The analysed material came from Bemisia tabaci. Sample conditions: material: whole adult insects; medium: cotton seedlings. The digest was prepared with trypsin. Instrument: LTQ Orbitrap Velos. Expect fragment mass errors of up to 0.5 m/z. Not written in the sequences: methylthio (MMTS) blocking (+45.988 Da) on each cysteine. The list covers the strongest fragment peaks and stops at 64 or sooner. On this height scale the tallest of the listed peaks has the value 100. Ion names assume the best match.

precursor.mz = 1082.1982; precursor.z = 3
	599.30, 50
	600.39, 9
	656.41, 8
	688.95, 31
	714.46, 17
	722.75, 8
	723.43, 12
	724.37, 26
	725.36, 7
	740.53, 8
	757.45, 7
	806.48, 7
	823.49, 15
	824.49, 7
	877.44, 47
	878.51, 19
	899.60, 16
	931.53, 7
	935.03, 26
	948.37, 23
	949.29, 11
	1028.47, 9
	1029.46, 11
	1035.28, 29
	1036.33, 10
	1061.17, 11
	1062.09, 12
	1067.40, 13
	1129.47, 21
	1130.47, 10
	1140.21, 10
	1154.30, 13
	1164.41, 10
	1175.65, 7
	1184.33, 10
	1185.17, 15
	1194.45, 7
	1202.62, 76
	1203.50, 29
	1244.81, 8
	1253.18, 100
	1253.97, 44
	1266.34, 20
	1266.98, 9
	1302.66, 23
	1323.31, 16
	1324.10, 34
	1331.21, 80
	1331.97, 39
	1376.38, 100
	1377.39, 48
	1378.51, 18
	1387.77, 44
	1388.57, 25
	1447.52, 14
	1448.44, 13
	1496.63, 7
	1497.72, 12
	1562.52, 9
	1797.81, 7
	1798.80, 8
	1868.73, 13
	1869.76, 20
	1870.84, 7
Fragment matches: y6 (599.30), y6+i (600.39), y7 (714.46), b8-NH3 (723.43), b9-H2O (823.49), y8 (877.44), y8+i (878.51), b17²⁺ (899.60), b18²⁺ (935.03), y9 (948.37), y9+i (949.29), y10 (1035.28), y10+i (1036.33), b22-H2O²⁺ (1140.21), y21²⁺ (1154.30), y11 (1164.41), b23-H2O²⁺ (1175.65), y22²⁺ (1202.62), y23²⁺ (1253.18), b24²⁺ (1266.34), y24²⁺ (1302.66), b25²⁺ (1324.10), y25²⁺ (1331.21), y13 (1376.38), y13+i (1377.39), y26²⁺ (1387.77), y14 (1447.52), y14+i (1448.44), b15 (1496.63), y15 (1562.52), b17 (1797.81), b17+i (1798.80)
Suggested sequence: VSANVLGVTPGKPYIWDAPDESAYDPSNGPQ
Confidence: very likely, 90%
PTMs: none; Chemical formula: C145H214N36O49; Theoretical neutral mass: 3243.5360 Da; Mass error: +11.3 ppm; Source protein: NADH dehydrogenase [ubiquinone] 1 alpha subcomplex subunit 7 (BEMITA_LOCUS2905, A0A9P0A3T5); Protein positions: 94-124; Measured neutral mass: 3243.573 Da; Cleavage: one end was not made by the enzyme; Residues whose order the peaks leave open: V1-V5, G11-I15, P19-D20, P26-Q31